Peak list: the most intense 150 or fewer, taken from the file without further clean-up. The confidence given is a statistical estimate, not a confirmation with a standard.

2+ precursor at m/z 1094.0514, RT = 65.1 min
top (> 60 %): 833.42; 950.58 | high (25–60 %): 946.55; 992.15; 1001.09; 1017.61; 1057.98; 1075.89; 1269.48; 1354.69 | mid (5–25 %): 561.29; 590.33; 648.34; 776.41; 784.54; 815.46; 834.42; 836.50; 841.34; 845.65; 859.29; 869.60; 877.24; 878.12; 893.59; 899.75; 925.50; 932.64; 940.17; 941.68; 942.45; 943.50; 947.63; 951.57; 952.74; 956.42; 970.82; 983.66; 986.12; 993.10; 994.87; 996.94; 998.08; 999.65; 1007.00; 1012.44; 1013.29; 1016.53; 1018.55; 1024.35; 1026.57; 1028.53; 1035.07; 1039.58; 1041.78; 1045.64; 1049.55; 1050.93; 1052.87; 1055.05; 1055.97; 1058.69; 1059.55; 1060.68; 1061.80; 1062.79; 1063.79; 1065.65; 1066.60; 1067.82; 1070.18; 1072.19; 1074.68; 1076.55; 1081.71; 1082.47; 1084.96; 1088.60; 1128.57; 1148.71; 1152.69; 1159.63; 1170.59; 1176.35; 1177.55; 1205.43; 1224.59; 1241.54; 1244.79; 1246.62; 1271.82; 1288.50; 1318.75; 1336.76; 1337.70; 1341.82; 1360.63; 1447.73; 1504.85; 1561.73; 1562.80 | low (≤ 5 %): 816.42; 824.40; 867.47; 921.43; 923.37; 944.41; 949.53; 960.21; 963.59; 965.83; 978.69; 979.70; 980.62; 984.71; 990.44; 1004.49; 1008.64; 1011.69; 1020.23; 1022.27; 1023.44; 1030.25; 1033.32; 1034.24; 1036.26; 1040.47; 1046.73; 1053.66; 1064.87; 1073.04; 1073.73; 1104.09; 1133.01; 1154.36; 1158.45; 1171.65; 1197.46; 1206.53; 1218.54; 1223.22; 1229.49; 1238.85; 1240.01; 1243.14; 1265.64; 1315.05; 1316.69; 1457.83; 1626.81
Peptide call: VSTPLQGGSNSAAAIGQSSGELR
Certainty: 99%
Also possible: nothing close
Modified residues: none; Calculated monoisotopic mass: 2186.0927 Da; Explained intensity: 40%; Backbone bonds with an ion: 16 of 22; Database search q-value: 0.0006; Protein match: Beta-1,4-galactosyltransferase 1 (B4GALT1, P15291); Residues: 56-78; Organism: Homo sapiens; Order not shown by the fragments: V1-S2, P4-L5, S19-R23
Explained peaks: y(5)+ at 561.29; y(6)+ at 648.34; y(7)+ at 776.41; y(8)+ at 833.42; y(8)+ isotope at 834.42; y(18)++ at 845.65; b(10)-H2O+ at 923.37; y(20)-H2O++ or b(10)+ at 941.68; y(9)+ at 946.55; y(9)+ isotope at 947.63; y(20)++ at 950.58; y(21)-H2O++ at 992.15; y(21)++ at 1001.09; y(10)+ at 1017.61; y(10)+ isotope at 1018.55; b(11)+ at 1028.53; y(11)+ at 1088.60; y(12)+ at 1159.63; b(13)+ at 1170.59; b(13)+ isotope at 1171.65; b(14)-NH3+ at 1224.59; b(14)+ at 1241.54; y(13)+ at 1246.62; b(15)-H2O+ at 1336.76; b(15)+ at 1354.69; y(14)+ at 1360.63; y(15)+ at 1447.73; y(16)+ at 1504.85; y(17)+ at 1561.73; y(17)+ isotope at 1562.80; b(18)+ at 1626.81

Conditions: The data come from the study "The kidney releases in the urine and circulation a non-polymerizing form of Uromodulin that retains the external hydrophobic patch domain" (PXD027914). The origin of the sample is Homo sapiens. Experimental condition: method: Orbitrap Fusion Lumos, trypsin digest, CID. Proteins were digested with trypsin. Method used for fragmentation: CID. Fragment tolerance: 0.5 m/z.